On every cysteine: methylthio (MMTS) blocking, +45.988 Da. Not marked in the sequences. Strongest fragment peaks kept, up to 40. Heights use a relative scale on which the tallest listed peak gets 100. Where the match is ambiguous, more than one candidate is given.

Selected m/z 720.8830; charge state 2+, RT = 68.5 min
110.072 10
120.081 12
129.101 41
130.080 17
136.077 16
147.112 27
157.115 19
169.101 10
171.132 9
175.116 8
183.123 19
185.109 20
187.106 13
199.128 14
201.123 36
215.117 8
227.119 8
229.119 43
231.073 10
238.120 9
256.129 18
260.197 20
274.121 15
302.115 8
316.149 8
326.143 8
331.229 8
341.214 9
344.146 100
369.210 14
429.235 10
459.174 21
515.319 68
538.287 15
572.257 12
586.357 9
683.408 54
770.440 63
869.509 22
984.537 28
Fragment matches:
y1	147.112
y2	260.197
y5	515.319
y6	586.357
y7	683.408
y8	770.440
y9	869.509
y10	984.537
b2	229.119
b3	344.146
b5	572.257
y1-H2O	129.101
a2	201.123
a3	316.149
SPA-H2O internal	238.120
SPA internal	256.129
DDLD internal	459.174
Plausible peptides:
* LDDLDVSPAPSALK | very high, 99%
Modifications: none
Chemical formula: C63H105N15O23
Error: +0.5 ppm
Cleavages seen: 10 of 13

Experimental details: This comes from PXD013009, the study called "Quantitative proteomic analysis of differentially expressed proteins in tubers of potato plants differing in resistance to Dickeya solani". Sample source (organism): Solanum tuberosum. Lyophilized tuber tissue solubilized in ammonium bicarbonate/SDS, acetone precipitated, Lys-C and trypsin digested; nanoACQUITY BEH C18 nano-LC (5-35% acetonitrile, 180 min) coupled to Q Exactive, data-dependent MS/MS. Sample details: material: tuber tissue. Proteins were subjected to digestion with trypsin. What were the spectra measured on? Q Exactive.